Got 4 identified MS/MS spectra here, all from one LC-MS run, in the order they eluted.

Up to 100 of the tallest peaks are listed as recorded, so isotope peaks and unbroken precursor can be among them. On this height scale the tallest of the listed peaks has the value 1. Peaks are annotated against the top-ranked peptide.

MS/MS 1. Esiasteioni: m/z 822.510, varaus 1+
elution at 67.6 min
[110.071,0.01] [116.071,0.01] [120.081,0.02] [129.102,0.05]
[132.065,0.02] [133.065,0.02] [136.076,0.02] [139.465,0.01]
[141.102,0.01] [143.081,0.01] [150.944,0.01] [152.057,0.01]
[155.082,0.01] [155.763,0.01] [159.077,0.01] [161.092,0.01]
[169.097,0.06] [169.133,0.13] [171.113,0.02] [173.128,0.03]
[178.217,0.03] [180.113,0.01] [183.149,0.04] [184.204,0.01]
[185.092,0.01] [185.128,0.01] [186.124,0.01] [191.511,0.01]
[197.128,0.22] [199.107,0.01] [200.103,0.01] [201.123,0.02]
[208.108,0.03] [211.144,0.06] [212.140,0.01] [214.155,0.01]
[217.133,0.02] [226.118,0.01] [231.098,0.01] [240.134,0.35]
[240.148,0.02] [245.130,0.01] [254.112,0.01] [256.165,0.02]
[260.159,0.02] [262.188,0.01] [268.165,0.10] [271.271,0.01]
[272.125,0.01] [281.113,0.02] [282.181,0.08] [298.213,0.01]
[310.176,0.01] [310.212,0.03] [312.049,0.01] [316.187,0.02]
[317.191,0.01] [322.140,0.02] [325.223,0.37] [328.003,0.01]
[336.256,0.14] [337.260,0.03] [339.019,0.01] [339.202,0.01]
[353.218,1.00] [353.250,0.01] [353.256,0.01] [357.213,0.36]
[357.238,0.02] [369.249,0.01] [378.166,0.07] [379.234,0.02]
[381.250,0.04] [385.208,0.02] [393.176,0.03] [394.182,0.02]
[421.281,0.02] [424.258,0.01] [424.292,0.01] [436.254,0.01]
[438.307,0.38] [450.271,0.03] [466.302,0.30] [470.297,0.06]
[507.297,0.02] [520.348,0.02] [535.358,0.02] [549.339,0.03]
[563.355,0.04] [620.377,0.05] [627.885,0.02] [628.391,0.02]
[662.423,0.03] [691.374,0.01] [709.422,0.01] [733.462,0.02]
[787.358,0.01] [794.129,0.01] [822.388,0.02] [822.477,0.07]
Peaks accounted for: 141.10 int. PA-CO, 143.08 y2-H2O, 161.09 y2, 169.10 int. PA, 169.13 int. PV-CO, 171.11 int. VA, 183.15 a2, 185.13 int. AL, 197.13 int. PV, 211.14 b2, 240.13 int. PAA, 256.17 int. AAL, 260.16 y3, 268.17 int. PVA, 282.18 b3, 310.21 int. LPV, 325.22 a4, 339.20 y4-H2O, 353.22 b4, 357.21 y4, 381.25 int. ALPV, 438.31 a5, 450.27 int. PAALP, 466.30 b5, 470.30 y5, 535.36 a6, 549.34 int. PAALPV, 563.36 b6, 662.42 b7, 709.42 y8, 733.46 b8
Matches:
* IPAALPVAA (prob. 99%)
Modifications: none | Molecular formula: C39H67N9O10 | Share of listed intensity explained: 74% | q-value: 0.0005 | Measured neutral mass: 821.503 Da

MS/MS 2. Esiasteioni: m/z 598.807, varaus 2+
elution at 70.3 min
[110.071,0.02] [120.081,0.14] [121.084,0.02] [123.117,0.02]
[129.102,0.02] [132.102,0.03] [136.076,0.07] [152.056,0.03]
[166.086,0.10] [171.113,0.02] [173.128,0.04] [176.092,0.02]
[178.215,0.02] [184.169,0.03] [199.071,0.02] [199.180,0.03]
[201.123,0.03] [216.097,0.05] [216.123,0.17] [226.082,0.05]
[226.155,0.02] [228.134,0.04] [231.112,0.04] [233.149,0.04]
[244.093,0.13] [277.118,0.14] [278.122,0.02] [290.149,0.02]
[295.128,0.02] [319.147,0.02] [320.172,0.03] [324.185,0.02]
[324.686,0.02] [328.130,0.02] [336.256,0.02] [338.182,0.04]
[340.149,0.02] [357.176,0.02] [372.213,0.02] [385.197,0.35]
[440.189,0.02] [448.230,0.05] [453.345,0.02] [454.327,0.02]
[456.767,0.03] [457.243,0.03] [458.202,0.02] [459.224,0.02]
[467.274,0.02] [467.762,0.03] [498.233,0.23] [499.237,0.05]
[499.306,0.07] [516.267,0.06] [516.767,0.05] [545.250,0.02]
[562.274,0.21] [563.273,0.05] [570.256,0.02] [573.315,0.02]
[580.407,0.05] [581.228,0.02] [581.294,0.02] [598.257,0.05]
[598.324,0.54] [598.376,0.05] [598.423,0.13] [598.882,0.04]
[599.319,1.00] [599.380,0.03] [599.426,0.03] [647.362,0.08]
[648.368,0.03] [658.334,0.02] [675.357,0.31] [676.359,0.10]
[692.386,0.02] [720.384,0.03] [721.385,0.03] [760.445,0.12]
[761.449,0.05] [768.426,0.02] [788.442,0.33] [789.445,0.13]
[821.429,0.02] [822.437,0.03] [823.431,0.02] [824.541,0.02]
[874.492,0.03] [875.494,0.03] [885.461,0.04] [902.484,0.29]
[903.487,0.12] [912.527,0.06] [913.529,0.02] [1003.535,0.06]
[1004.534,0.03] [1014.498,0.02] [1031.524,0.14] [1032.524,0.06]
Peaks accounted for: 120.08 immonium F, 121.08 immonium F+i, 136.08 immonium Y, 166.09 y1, 216.10 int. NE-CO, 226.08 int. NE-H2O, 228.13 int. NL, 244.09 int. NE, 277.12 y2-H2O, 278.12 y2-H2O+i, 295.13 y2, 320.17 b2, 338.18 b5^2, 357.18 int. LNE, 448.23 b3, 516.27 b8^2, 516.77 b8^2+i, 545.25 b4-NH3, 562.27 b4, 563.27 b4+i, 647.36 a5, 648.37 a5+i, 658.33 b5-NH3, 675.36 b5, 676.36 b5+i, 760.45 a6, 761.45 a6+i, 788.44 b6, 789.45 b6+i, 874.49 a7, 875.49 a7+i, 885.46 b7-NH3, 902.48 b7, 903.49 b7+i, 1003.54 a8, 1004.53 a8+i, 1014.50 b8-NH3, 1031.52 b8, 1032.52 b8+i
Matches:
* RYQNLLNEF (prob. 99%)
Modifications: none | Molecular formula: C54H81N15O16 | Share of listed intensity explained: 46% | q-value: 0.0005 | Measured neutral mass: 1195.599 Da

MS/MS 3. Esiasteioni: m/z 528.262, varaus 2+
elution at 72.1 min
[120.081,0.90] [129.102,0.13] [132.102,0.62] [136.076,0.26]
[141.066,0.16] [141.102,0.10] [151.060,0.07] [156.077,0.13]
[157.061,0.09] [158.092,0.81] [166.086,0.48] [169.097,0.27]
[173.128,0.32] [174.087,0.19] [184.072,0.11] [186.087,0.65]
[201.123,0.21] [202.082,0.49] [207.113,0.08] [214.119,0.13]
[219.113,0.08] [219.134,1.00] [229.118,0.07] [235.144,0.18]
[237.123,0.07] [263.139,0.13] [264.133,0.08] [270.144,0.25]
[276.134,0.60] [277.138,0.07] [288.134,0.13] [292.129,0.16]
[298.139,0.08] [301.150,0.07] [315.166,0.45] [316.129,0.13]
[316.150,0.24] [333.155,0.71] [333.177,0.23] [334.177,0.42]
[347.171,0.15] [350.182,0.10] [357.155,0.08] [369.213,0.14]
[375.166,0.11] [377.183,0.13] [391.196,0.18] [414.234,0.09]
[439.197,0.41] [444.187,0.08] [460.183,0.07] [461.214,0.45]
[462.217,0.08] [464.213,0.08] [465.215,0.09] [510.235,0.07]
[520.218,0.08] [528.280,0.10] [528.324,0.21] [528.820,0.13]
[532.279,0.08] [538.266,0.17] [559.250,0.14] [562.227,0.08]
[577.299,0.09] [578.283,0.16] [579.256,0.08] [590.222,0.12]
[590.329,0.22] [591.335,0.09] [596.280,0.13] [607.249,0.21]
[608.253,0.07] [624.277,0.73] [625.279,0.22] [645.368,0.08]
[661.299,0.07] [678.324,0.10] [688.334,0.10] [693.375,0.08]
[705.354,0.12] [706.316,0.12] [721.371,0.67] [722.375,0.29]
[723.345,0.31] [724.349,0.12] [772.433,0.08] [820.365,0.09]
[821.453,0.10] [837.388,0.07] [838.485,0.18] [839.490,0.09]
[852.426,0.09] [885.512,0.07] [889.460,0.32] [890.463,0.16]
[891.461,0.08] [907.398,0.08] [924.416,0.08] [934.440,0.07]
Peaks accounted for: 120.08 immonium F, 132.10 y1, 136.08 immonium Y, 158.09 a2, 174.09 int. NS-CO, 184.07 int. NS-H2O, 186.09 b2, 201.12 y2-H2O, 202.08 int. NS, 214.12 int. VN, 219.11 int. AF, 219.13 y2, 235.14 int. YV-CO, 263.14 int. YV, 264.13 int. QY-CO, 276.13 int. FQ, 277.14 int. FQ+i, 292.13 int. QY, 301.15 int. VNS, 315.17 y3-H2O, 316.13 b3-NH3, 316.15 y3-NH3, 333.16 b3, 333.18 y3, 347.17 int. AFQ, 377.18 int. YVN, 391.20 int. QYV, 414.23 y4-H2O, 439.20 int. FQY, 444.19 b4-NH3, 461.21 b4, 462.22 b4+i, 464.21 int. YVNS, 510.24 int. AFQY, 538.27 int. FQYV, 577.30 y5-H2O, 578.28 y5-NH3, 596.28 a5, 607.25 b5-NH3, 608.25 b5-NH3+i, 624.28 b5, 625.28 b5+i, 705.35 y6-H2O, 706.32 b6-NH3, 723.35 b6, 724.35 b6+i, 820.37 b7-NH3, 837.39 b7, 852.43 y7-H2O, 907.40 b8-NH3, 924.42 b8
Matches:
* NAFQYVNSI (prob. 99%)
Modifications: none | Molecular formula: C48H70N12O15 | Share of listed intensity explained: 64% | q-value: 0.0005 | Measured neutral mass: 1054.509 Da
Probable second peptide in the scan: KYGIQMPAF [z=2] - 166.09 y1, 237.12 y2, 334.18 y3, 465.22 y4, 590.33 b5, 721.37 b6, 889.46 b8

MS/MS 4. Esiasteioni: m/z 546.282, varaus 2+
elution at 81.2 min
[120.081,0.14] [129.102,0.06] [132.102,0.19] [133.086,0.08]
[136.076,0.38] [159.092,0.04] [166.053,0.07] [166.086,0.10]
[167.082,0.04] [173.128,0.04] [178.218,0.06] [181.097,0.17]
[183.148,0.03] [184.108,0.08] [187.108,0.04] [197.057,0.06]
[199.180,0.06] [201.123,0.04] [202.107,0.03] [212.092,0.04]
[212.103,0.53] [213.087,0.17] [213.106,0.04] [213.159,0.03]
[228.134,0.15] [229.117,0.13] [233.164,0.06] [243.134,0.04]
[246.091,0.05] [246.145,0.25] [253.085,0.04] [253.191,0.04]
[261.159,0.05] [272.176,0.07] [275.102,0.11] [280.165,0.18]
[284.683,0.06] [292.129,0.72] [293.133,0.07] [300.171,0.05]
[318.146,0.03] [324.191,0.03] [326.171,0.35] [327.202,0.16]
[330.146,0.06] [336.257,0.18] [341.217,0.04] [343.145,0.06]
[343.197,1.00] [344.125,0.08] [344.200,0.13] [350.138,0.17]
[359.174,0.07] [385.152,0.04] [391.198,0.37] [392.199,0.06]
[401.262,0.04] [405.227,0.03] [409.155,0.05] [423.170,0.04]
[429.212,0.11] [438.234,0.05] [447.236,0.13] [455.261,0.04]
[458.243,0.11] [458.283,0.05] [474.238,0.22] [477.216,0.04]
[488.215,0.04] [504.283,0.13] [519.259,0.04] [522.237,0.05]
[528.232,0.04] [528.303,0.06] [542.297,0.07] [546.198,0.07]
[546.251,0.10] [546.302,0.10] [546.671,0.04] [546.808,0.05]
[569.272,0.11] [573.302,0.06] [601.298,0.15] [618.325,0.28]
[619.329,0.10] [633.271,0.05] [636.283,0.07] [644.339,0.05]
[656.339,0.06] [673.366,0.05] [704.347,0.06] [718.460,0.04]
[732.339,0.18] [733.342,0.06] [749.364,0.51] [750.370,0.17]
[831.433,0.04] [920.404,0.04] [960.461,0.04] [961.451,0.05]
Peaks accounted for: 132.10 y1, 136.08 immonium Y, 184.11 int. PN-CO, 212.10 int. PN, 213.11 int. PN+i, 213.16 int. VL, 228.13 y2-H2O, 229.12 y2-NH3, 246.09 int. NM, 246.15 y2, 275.10 b2-NH3, 292.13 b2, 293.13 b2+i, 326.17 y3-NH3, 327.20 int. VLN, 341.22 int. QVL, 343.15 int. NMP, 343.20 y3, 344.20 y3+i, 359.17 int. LNM, 391.20 b3, 392.20 b3+i, 455.26 int. QVLN, 458.24 int. VLNM, 474.24 y4, 504.28 b4, 601.30 b5-NH3, 618.33 b5, 619.33 b5+i, 732.34 b6-NH3, 733.34 b6-NH3+i, 749.36 b6, 750.37 b6+i, 960.46 b8
Matches:
* YQVLNMPNL (prob. 99%)
Modifications: none | Molecular formula: C49H78N12O14S | Share of listed intensity explained: 62% | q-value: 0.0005 | Measured neutral mass: 1090.549 Da

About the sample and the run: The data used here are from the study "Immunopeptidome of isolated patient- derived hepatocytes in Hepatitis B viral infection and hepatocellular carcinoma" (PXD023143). Species: Homo sapiens. Recorded for this sample: extract: HLA-I bound peptides (immunoprecipitation). Prep note: protease digestion skipped. Note that the data were acquired on Orbitrap Fusion Lumos with HCD fragmentation.